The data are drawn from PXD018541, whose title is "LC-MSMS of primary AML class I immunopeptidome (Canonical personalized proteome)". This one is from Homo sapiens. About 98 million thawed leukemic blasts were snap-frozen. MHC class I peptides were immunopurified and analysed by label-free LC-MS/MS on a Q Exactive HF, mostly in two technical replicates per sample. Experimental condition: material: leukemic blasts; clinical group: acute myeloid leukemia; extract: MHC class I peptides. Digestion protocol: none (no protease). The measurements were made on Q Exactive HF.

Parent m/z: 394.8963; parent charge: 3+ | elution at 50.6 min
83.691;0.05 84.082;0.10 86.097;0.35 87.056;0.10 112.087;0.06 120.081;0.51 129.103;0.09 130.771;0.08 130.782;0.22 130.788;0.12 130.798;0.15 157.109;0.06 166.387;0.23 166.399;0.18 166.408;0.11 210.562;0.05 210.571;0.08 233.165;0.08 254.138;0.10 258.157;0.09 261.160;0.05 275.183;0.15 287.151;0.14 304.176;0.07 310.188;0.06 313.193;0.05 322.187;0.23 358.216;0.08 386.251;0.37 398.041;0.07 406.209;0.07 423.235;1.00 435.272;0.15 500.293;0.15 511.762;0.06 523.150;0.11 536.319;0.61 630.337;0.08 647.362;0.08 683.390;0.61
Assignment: RTKNFIFRT
Confidence: secure, 99%
Could also be: none close
Elemental formula: C54H87N17O13 | Calculated monoisotopic mass: 1181.6669 Da | Mass error: +0.1 ppm | Bond coverage: 5 of 8 | From protein: Aryl hydrocarbon receptor (AHR, P35869) | Position in protein: 281-289 | Species: Homo sapiens | Measured neutral mass: 1181.667 Da | Order taken from the database: R1-T2, F7-T9
Peak labels: y(3) 423.24 | y(4) 536.32 | y(5) 683.39 | imm. F 120.08 | b(3) 386.25 | imm. L/I 86.10 | b(4) 500.29 | imm. N 87.06 | imm. K-NH3 84.08 | b(2) 258.16 | b(5) 647.36 | b(5)-NH3 630.34 | int. FI-CO 233.17 | int. FR 304.18 | y(3)-NH3 406.21 | imm. R-NH3 112.09 | int. FI 261.16